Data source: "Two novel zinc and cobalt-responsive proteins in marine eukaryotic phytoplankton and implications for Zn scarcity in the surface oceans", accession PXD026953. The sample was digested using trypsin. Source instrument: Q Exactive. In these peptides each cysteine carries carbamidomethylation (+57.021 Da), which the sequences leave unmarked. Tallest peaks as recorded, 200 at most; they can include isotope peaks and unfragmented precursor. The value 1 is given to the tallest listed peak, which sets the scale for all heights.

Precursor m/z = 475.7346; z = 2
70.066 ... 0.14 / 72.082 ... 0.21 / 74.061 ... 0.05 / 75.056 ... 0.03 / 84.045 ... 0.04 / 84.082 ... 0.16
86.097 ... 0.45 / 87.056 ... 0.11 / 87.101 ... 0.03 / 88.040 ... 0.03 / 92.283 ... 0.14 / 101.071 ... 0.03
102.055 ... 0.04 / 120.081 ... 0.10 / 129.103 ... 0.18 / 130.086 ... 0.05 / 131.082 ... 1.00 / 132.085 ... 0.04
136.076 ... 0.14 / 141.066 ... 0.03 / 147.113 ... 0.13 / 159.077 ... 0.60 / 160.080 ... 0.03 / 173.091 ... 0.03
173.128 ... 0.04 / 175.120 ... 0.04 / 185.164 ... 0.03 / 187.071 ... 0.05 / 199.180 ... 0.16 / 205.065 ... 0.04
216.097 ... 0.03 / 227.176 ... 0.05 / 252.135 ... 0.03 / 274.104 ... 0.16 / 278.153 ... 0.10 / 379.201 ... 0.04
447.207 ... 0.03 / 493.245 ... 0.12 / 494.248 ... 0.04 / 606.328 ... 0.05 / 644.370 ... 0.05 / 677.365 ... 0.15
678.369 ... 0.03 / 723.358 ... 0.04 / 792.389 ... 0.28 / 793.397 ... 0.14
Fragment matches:
y1 +K 147.113
y2 +M 278.153
y3 +T 379.201
y4 +N 493.245
y5 +I 606.328
y6 +A 677.365
y7 +D 792.389
b2 +SA 159.077
b3 +D 274.104
y1-H2O 129.103
y1-NH3 130.086
b2-H2O 141.066
a2 131.082
internal-AD 187.071
internal-NT 216.097
Imm-T 74.061
Imm-K-NH3 84.082
Imm-L/I 86.097
Imm-N 87.056
Imm-D 88.040
Imm-L/I iso1 87.101
a2 iso1 132.085
b2 iso1 160.080
y4 iso1 494.248
y6 iso1 678.369
y7 iso1 793.397
Best hit: SADAINTMK, probability 0.99
Modifications: none
Calculated mass: 949.4539 Da
Share of listed intensity explained: 75%
Bond coverage: 7 of 8
Observed mass: 949.455 Da